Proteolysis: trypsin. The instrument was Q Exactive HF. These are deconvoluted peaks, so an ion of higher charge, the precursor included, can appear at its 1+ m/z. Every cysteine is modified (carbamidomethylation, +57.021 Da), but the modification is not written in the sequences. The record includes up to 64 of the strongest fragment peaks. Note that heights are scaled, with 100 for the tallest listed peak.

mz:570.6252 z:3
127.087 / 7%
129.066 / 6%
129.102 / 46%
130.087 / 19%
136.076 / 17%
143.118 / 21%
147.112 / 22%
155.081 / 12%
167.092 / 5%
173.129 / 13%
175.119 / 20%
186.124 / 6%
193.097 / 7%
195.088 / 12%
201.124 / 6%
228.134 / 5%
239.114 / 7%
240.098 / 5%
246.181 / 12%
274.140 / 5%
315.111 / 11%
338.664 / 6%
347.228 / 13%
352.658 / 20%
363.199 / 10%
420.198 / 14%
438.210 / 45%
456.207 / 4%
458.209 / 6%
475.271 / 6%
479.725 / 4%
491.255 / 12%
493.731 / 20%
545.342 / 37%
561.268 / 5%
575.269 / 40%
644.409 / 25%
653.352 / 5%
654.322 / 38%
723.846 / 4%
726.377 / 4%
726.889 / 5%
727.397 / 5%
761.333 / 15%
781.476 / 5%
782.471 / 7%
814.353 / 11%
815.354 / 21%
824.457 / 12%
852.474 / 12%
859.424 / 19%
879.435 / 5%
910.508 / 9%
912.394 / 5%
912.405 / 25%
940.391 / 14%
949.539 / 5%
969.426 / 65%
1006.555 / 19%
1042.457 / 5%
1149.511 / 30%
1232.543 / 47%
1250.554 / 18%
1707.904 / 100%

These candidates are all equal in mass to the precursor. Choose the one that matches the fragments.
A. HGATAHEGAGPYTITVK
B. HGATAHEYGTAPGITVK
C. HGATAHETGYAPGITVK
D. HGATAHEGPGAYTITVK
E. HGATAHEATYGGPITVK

Answer: D (HGATAHEGPGAYTITVK).

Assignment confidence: almost certain, 99%
Ion assignments:
y1-18	129.102
y1-17	130.087
imm. Y	136.076
y1	147.112
a2	167.092
b2	195.088
y2	246.181
y3	347.228
b7^2	352.658
b5-18	420.198
b5	438.210
b10^2	458.209
y9^2	475.271
b11^2	493.731
b6	575.269
b15-18^2	723.846
b8	761.333
y8	852.474
y9	949.539
y10	1006.555
b12	1149.511
b13-18	1232.543
b13	1250.554